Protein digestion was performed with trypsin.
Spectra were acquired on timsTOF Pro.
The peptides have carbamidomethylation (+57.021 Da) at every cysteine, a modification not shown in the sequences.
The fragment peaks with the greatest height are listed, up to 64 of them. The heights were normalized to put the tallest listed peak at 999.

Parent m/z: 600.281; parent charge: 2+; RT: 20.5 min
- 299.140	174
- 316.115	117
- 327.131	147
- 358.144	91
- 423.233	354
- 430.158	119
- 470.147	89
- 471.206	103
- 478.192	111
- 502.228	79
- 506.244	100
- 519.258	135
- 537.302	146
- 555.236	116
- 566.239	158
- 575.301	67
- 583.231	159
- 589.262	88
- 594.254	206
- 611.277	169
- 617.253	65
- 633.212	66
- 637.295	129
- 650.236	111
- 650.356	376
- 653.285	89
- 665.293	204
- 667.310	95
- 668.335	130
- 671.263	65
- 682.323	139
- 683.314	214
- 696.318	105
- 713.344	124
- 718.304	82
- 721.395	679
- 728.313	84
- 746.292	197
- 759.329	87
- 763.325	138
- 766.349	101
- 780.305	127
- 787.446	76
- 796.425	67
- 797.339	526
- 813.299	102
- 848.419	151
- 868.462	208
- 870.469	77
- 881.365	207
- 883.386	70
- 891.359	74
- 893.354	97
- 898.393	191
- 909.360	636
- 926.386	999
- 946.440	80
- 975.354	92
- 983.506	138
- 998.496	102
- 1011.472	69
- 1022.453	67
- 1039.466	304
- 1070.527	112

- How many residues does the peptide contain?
  Its length is 11 residues.

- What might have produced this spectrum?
  YYLGNADEIAA
Confidence in the match: high
Other contenders: -

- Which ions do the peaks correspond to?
  299.140 a2; 327.131 b2; 594.254 b5-NH3; 611.277 b5; 665.293 b6-NH3; 797.339 b7; 898.393 a8; 909.360 b8-NH3; 926.386 b8; 1011.472 a9; 1039.466 b9

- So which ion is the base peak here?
  The peak at m/z 926.386 is assigned to b8, which represents the first 8 residues (YYLGNADE), charge 1+.

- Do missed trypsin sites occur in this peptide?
  Zero missed sites.